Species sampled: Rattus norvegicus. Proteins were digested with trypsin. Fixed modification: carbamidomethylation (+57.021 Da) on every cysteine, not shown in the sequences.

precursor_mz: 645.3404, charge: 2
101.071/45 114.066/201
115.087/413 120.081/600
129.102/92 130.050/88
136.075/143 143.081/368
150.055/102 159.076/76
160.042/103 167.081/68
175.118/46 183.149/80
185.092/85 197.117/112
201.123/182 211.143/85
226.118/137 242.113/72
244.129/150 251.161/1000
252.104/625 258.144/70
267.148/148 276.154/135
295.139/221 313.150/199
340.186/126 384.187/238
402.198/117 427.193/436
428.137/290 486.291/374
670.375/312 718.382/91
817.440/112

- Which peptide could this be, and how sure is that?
  (carb)-VTSAAFPSPIEK
P(correct): 0.90

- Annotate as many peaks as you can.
  120.08 (F immonium), 115.09 (a1), 486.29 (y4), 143.08 (b1), 670.38 (y6), 384.19 (b4-H2O), 313.15 (b3-H2O), 244.13 (b2), 226.12 (b2-H2O), 276.15 (y2), 340.19 (int PIE), 402.20 (b4), 817.44 (y7), 129.10 (y1-H2O), 211.14 (int PI), 185.09 (int PS), 183.15 (int PI-CO), 159.08 (int SA), 258.14 (y2-H2O), 167.08 (int PS-H2O)